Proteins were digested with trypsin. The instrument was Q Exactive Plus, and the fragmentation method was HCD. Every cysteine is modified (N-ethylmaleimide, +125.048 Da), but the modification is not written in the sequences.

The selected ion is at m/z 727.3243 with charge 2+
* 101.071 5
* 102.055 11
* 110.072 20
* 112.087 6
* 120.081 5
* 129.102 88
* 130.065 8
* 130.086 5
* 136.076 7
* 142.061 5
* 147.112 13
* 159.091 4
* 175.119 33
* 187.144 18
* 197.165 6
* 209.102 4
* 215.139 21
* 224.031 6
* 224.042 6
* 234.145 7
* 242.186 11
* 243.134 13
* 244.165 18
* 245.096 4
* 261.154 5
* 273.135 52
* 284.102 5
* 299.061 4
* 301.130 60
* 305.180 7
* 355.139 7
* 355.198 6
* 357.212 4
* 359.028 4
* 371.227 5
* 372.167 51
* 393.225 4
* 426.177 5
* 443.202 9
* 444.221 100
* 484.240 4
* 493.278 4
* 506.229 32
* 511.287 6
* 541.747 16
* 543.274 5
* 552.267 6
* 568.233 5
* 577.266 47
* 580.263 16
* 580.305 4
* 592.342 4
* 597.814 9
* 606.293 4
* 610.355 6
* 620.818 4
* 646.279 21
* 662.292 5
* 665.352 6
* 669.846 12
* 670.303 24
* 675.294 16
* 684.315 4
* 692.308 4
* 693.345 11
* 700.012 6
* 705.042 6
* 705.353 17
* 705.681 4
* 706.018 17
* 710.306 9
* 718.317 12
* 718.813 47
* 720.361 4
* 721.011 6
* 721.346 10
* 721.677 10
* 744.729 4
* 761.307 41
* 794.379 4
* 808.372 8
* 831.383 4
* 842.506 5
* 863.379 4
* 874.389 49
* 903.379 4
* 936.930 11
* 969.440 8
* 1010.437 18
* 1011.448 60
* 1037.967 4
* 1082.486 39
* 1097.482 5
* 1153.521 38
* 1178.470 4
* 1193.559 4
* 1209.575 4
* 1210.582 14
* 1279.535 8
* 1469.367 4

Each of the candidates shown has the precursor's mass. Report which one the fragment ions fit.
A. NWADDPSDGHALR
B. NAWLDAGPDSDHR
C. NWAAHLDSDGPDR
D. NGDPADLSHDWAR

C. The b and y ion matches total 10 for A, 6 for B, 20 for C and 4 for D.

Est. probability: 99%
Matched peaks: 110.072 -> immonium H | 112.087 -> immonium R-NH3 | 159.091 -> immonium W | 175.119 -> y1+ | 209.102 -> int(AH) | 273.135 -> a2+ | 284.102 -> b2-NH3+ | 301.130 -> b2+ | 355.139 -> b3-NH3+ | 372.167 -> b3+ | 393.225 -> int(AAHL) | 426.177 -> b4-NH3+ | 443.202 -> b4+ | 444.221 -> y4+ | 506.229 -> y9++ | 541.747 -> y10++ | 552.267 -> a5+ | 577.266 -> y11++ | 580.263 -> b5+ | 646.279 -> y6+ | 665.352 -> a6+ | 670.303 -> y12++ | 693.345 -> b6+ | 718.317 -> precursor-H2O++ | 718.813 -> precursor-NH3++ | 761.307 -> y7+ | 808.372 -> b7+ | 874.389 -> y8+ | 1010.437 -> b9+ | 1011.448 -> y9+ | 1082.486 -> y10+ | 1153.521 -> y11+ | 1279.535 -> b12+